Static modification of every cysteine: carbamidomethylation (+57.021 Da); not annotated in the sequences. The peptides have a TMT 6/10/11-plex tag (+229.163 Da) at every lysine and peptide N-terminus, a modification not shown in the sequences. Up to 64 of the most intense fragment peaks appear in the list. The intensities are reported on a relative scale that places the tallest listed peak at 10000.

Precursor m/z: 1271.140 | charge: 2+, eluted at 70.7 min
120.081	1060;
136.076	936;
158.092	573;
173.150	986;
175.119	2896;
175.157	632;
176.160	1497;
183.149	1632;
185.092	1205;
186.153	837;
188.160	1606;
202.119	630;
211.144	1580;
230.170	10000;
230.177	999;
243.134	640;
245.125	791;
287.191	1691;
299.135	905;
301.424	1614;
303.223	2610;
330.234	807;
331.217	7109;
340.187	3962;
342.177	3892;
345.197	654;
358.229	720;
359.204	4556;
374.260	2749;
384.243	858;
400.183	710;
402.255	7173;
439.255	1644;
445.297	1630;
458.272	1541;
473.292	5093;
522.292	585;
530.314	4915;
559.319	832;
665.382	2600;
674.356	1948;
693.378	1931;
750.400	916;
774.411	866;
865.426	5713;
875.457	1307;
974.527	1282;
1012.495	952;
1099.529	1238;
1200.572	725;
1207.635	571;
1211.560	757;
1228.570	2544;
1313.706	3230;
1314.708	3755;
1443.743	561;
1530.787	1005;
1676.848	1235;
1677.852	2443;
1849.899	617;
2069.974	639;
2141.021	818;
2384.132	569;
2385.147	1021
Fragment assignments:
ion	m/z
y1	175.119
y3	359.204
y4	458.272
y5	559.319
y7	774.411
y8	875.457
y9	974.527
y12	1313.706
y15	1676.848
b1	331.217
b2	402.255
b3	473.292
b4	530.314
b5	693.378
b6	750.400
b7	865.426
b8	1012.495
b9	1099.529
b10	1228.570
y1-NH3	158.092
y2-NH3	245.125
y3-NH3	342.177
b2-H2O	384.243
a1	303.223
a2	374.260
a3	445.297
a5	665.382
a10	1200.572
PL-CO internal	183.149
PS internal	185.092
PL internal	211.144
LE internal	243.134
EPL internal	340.187
PLEV internal	439.255
imm(F)	120.081
imm(Y)	136.076
whole tag	230.170
y12 isotope	1314.708
y15 isotope	1677.852
Candidates, best first:
1) TAAGYGDFSEPLEVTTNTVPSR [firm]
Monoisotopic mass: 2540.2598 Da | Share of listed intensity explained: 81% | Cleavages seen: 17 of 21 | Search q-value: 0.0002 | Source protein: Ephrin type-A receptor 4 (Epha4, Q03137) | Protein's organism: Mus musculus

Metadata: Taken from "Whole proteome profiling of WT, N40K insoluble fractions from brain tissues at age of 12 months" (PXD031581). The specimen is from Mus musculus. The protein sample was treated with trypsin for digestion. Measured on Q Exactive HF (HCD).